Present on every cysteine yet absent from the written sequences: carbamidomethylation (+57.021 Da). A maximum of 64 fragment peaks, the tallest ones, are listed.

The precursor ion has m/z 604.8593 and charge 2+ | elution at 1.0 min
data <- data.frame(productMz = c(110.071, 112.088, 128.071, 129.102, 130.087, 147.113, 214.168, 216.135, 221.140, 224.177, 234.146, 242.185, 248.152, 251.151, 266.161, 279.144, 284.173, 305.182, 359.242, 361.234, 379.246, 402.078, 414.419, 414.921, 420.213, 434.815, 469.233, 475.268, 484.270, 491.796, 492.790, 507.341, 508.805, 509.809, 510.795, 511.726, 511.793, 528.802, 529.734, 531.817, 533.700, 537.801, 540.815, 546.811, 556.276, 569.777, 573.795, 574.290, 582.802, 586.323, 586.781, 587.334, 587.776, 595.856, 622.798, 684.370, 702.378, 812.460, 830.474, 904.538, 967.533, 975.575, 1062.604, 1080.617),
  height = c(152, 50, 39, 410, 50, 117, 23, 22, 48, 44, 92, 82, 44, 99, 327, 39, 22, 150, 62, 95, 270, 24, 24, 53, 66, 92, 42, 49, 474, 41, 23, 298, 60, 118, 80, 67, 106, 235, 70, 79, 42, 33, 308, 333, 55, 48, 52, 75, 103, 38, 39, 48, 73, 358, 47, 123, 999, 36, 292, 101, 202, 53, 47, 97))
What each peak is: y1 at 147.11, y2 at 234.15, y3 at 305.18, y4 at 420.21, y7 at 702.38, y8 at 830.47, y9 at 967.53, y9++ at 484.27, y10 at 1080.62, y10++ at 540.82, b2 at 242.19, b3 at 379.25, b4 at 507.34, b8 at 904.54, b9 at 975.58, b10 at 1062.60, y1-H2O at 129.10, y1-NH3 at 130.09, y2-H2O at 216.14, y7-H2O at 684.37, y8-H2O at 812.46, y9-H2O++ at 475.27, b2-H2O at 224.18, b3-H2O at 361.23, parent-H2O++ at 595.86, internal LH at 251.15, internal HK at 266.16, internal PGKDAS at 556.28, immonium H at 110.07
Assignment: KLHKPGKDASK
P(correct): 0.99
PTMs: none
Theoretical neutral mass: 1207.7037 Da
Precursor mass error: +0.3 ppm
Matched intensity: 70%
Cleavages seen: 8 of 10
Organism: Homo sapiens
Order taken from the database: P5-K7

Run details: Sampled organism(s): Homo sapiens. Conditions of this sample: strain: SUP-B15; material: cells; extract: HLA class I bound peptides (immunoprecipitation); method: Q Exactive. Peptide fragmentation: HCD.